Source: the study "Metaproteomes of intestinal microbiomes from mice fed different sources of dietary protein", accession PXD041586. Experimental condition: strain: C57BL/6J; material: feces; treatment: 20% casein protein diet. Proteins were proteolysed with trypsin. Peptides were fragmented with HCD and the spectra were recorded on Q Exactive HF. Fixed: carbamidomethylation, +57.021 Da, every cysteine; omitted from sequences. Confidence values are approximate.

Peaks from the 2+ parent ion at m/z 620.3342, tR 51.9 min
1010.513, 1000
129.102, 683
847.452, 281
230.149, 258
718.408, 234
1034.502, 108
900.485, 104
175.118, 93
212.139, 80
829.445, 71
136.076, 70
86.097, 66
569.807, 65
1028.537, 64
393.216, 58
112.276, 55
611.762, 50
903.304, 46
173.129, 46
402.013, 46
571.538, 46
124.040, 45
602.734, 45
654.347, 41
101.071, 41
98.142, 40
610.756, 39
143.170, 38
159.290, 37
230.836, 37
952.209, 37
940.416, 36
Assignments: 175.118 -> y1 +R; 718.408 -> y6; 847.452 -> y7 +E; 1010.513 -> y8 +Y; 569.807 -> y9++ +K; 230.149 -> b2 +TK; 393.216 -> b3 +Y; 829.445 -> y7-H2O; 212.139 -> b2-H2O; 86.097 -> Imm-L/I; 136.076 -> Imm-Y
Potential peptides:
1. TKYETELSLR 85%
Mods: none
Chemical formula: C54H90N14O19
Calculated monoisotopic mass: 1238.6507 Da
Mass error: +2.6 ppm
Precursor neutral mass: 1238.654 Da
Stretches of unproven order: T5-L9